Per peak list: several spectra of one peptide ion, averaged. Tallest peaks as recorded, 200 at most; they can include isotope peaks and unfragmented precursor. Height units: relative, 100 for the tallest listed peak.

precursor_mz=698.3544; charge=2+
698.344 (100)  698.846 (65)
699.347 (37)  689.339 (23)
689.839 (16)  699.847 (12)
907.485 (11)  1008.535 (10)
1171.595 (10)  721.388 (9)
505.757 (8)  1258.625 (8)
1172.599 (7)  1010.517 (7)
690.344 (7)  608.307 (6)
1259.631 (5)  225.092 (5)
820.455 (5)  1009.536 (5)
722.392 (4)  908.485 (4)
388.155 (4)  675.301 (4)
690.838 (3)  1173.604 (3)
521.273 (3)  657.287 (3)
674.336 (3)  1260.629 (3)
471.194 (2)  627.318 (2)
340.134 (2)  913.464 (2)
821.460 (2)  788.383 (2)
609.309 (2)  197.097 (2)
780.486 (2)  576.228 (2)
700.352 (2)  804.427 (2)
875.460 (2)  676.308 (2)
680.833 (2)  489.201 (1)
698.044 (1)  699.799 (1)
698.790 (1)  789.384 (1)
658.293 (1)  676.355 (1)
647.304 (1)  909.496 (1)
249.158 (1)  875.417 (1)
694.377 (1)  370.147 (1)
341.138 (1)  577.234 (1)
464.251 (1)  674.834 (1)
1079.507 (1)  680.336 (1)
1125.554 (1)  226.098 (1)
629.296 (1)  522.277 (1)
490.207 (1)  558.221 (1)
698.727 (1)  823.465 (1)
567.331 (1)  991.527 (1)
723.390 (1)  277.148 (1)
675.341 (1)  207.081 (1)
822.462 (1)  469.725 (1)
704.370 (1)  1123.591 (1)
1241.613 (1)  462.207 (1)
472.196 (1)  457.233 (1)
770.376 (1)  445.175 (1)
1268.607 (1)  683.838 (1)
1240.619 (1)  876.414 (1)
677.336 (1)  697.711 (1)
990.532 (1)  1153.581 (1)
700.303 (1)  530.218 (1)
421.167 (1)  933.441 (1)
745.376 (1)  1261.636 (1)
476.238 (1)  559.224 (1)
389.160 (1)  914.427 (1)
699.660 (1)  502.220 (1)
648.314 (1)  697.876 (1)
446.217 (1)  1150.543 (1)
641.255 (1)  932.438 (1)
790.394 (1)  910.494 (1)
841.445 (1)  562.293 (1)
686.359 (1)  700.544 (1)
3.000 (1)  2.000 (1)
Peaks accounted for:
a2 197.10
b2-H2O 207.08
b2 225.09
b2 M+1 226.10
b3-H2O 370.15
b3 388.16
b3 M+1 389.16
y4 464.25
b4-H2O 471.19
b4-H2O M+1 472.20
b4 489.20
b4 M+1 490.21
y5 521.27
y5 M+1 522.28
b5-H2O 558.22
b5-H2O M+1 559.22
b5 576.23
b5 M+1 577.23
y6 608.31
y6 M+1 609.31
a6 647.30
a6 M+1 648.31
b6-H2O 657.29
b6-H2O M+1 658.29
b6 675.30
b6 M+1 676.31
precursor-H2O++ 689.34
precursor-H2O++ M+1 689.84
precursor-H2O++ M+2 690.34
precursor-H2O++ M+3 690.84
precursor++ 698.34
precursor++ M+1 698.85
precursor++ M+2 699.35
precursor++ M+3 699.85
y7-NH3 704.37
y7 721.39
y7 M+1 722.39
y7 M+2 723.39
b7-H2O 770.38
b7 788.38
b7 M+1 789.38
b7 M+2 790.39
y8 820.46
y8 M+1 821.46
y8 M+2 822.46
b8 875.42
b8 M+1 876.41
y9 907.49
y9 M+1 908.49
y9 M+2 909.50
y9 M+3 910.49
b9-H2O 914.43
b9 932.44
y10-H2O 990.53
y10 1008.54
y10 M+1 1009.54
b10 1079.51
b11 1150.54
y11-H2O 1153.58
y11 1171.60
y11 M+1 1172.60
y11 M+2 1173.60
y12-H2O 1240.62
y12-NH3 1241.61
y12 1258.63
y12 M+1 1259.63
y12 M+2 1260.63
y12 M+3 1261.64
Assignment: HSYTSVLSGFAAR (confident, 99%)
Calculated mass: 1394.6943 Da
Share of listed intensity explained: 87%
Order not fixed by the main ion series: A12-R13

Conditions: This sample is of Zea mays origin. Fragmentation: CID.